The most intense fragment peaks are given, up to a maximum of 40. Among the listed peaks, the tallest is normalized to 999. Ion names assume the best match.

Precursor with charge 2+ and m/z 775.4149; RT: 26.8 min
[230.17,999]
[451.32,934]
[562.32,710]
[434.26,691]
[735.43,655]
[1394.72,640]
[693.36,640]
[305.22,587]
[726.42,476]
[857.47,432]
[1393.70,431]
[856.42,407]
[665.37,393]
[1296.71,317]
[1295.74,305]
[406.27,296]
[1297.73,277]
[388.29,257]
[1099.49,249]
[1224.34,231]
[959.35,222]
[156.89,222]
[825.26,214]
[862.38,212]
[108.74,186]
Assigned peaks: 305.22: cleaved tag; 406.27: a_1+; 434.26: b_1+; 451.32: y_1+; 562.32: b_2+; 665.37: a_3+; 693.36: b_3+; 856.42: b_4+; 857.47: y_4+
Peptide matches:
1. [TMTpro]-EQMYQDK[TMTpro] (0.99)
Mods: a TMTpro tag on the N-terminus and a TMTpro tag on K7 | Formula: C55[13C]14H110N12[15N]4O21S | Theoretical neutral mass: 1548.8103 Da | Intensity explained: 46% | Bonds covered: 5 of 6 | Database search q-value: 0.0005 | Protein's organism: Mus musculus | Measured neutral mass: 1548.815 Da

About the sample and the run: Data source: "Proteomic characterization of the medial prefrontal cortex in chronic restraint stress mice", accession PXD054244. Biological source: Mus musculus. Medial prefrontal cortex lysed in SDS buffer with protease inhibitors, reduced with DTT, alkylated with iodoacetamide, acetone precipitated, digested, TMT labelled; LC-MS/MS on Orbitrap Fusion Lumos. Recorded for this sample: material: medial prefrontal cortex. Digest: trypsin. The experiment used Orbitrap Fusion Lumos as its mass spectrometer.